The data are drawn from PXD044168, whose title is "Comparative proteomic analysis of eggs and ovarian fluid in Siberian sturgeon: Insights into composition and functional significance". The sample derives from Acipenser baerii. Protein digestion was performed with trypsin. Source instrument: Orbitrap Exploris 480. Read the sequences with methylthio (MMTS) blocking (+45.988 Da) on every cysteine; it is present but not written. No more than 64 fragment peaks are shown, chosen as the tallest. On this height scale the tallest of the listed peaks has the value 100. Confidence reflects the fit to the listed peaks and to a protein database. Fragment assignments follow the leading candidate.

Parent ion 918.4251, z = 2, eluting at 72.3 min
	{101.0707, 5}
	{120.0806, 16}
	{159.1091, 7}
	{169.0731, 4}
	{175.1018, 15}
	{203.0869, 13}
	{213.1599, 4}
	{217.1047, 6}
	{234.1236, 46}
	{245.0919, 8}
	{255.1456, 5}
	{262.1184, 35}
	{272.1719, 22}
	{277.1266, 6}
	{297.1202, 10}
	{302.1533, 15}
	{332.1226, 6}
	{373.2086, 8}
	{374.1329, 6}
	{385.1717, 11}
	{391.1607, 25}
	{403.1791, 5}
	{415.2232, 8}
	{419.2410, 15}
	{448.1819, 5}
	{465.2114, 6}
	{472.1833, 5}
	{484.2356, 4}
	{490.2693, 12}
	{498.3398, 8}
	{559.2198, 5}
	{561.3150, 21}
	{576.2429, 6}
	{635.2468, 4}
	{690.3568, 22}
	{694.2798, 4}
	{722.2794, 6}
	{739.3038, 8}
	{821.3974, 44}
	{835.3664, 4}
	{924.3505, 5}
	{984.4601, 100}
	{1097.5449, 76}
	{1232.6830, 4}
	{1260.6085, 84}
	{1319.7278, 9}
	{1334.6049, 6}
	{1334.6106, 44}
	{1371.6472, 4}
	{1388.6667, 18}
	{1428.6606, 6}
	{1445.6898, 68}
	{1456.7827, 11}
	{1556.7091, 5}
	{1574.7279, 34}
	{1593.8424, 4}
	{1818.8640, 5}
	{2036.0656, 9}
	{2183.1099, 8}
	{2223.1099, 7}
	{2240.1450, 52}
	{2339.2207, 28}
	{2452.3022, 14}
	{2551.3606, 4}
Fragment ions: 272.1719: y2 +PR | 419.2410: y3 +F | 561.3150: y5 +AA | 690.3568: y6 +E | 821.3974: y7 +M | 984.4601: y8 +Y | 1097.5449: y9 +L | 1260.6085: y10 +Y | 1388.6667: y11 +Q | 1445.6898: y12 +G | 1574.7279: y13 +E | 262.1184: b2 +NF | 391.1607: b3 +E | 448.1819: b4 +G | 576.2429: b5 +Q | 739.3038: b6 +Y | 255.1456: y2-NH3 | 1371.6472: y11-NH3 | 1428.6606: y12-NH3 | 1556.7091: y13-H2O | 245.0919: b2-NH3 | 374.1329: b3-NH3 | 559.2198: b5-NH3 | 722.2794: b6-NH3 | 835.3664: b7-NH3 | 234.1236: a2 | 101.0707: imm Q | 120.0806: imm F
ID: NFEGQYLYMEAAFPR
Chance of being right: 0.99
Mods: none | Elemental formula: C85H118N20O24S | Mass error: +0.4 ppm | Explained intensity: 65% | Protein: MAM and LDL-receptor class A domain-containing protein 1-like (MALRD1, A0AAD8FMQ9) | Protein positions: 403-417 | Order not fixed by the main ion series: N1-F2, P14-R15